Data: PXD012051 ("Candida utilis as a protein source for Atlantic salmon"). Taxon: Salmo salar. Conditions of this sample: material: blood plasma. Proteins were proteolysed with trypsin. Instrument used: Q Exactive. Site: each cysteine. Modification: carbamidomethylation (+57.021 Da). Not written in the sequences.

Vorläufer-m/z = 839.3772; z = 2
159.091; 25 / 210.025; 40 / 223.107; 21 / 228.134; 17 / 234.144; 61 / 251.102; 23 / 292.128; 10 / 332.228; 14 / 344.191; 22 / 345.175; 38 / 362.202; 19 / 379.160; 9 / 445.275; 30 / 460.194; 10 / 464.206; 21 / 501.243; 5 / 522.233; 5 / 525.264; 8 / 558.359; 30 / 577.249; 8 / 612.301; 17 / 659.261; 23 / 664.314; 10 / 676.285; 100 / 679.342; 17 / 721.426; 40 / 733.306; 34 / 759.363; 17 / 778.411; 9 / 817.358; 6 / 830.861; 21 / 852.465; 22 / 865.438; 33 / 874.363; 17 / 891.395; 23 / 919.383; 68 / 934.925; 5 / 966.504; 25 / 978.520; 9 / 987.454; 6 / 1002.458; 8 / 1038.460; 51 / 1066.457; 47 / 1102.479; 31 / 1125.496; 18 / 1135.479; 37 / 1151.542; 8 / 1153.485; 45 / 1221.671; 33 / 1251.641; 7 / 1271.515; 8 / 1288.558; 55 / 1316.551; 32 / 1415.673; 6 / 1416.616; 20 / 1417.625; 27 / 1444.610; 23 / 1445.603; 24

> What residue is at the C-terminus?
The residue is lysine (K).

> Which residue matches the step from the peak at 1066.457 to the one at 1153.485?
gap=87.028; residue=serine (S); residue mass=87.032

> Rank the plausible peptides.
RFCPDGWFSYQSK (almost certain)

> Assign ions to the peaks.
234.144 -> y2 +SK; 362.202 -> y3 +Q; 525.264 -> y4 +Y; 612.301 -> y5 +S; 759.363 -> y6 +F; 1002.458 -> y8 +GW; 464.206 -> b3 +RFC; 676.285 -> b5 +PD; 733.306 -> b6 +G; 919.383 -> b7 +W; 460.194 -> b7^2+; 1066.457 -> b8 +F; 1153.485 -> b9 +S; 577.249 -> b9^2+; 1316.551 -> b10 +Y; 1444.610 -> b11 +Q; 344.191 -> y3-18; 345.175 -> y3-17; 659.261 -> b5-17; 1135.479 -> b9-18; 891.395 -> a7; 1038.460 -> a8; 1125.496 -> a9; 1288.558 -> a10; 1416.616 -> a11; 830.861 -> precursor-17^2+; 223.107 -> int SY-28; 251.102 -> int SY; 292.128 -> int YQ; 379.160 -> int SYQ; 159.091 -> imm(W); 1417.625 -> a11 13C; 1445.603 -> b11 13C

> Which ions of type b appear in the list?
b3, b5, b6, b7, b8, b9, b10 and b11.

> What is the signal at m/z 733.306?
m/z 733.306 is labelled b6, which refers to the first 6 residues (RFCPDG), charge 1+.

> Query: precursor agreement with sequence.
The calculated value is m/z 839.3776, and the resulting error is -0.4 ppm.